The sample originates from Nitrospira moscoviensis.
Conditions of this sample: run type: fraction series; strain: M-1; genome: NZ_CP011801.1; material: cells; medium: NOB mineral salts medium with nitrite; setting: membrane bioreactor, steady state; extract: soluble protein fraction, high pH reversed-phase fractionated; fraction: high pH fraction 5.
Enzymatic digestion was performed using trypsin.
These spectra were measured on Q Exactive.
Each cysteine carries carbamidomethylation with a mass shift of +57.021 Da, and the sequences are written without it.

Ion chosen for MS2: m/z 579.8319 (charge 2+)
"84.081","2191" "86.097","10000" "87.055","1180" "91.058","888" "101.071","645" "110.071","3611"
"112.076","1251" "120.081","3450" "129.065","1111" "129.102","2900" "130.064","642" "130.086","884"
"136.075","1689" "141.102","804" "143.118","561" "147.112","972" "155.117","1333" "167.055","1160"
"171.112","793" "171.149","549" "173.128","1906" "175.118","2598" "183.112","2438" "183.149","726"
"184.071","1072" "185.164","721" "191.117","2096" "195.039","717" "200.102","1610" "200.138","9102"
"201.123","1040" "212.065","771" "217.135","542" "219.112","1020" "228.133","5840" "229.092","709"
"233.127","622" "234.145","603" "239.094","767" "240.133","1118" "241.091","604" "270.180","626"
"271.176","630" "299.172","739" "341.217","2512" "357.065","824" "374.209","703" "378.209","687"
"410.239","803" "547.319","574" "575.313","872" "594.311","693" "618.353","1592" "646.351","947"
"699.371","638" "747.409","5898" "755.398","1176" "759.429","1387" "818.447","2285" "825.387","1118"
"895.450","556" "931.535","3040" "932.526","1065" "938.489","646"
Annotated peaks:
y1+ +R 175.12
y7+ 747.41
y7++ 374.21
y8+ +A 818.45
y9+ +L 931.54
b2+ +NI 228.13
b3+ +L 341.22
a1+ 87.06
a2+ 200.14
int AV-CO 143.12
int AV 171.11
int APA 240.13
int PAAVA 410.24
imm(L/I) 86.10
imm(Y) 136.08
Top hit: NILAPAAVAYR
Certainty: good, 90%
PTMs: none; Chemical formula: C53H87N15O14; Error: -5.6 ppm; Explained intensity: 47%; Backbone bonds with an ion: 4 of 10; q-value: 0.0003; Organism: Nitrospira moscoviensis; Neutral mass: 1157.649 Da; Stretches of unproven order: N1-I2, P5-Y10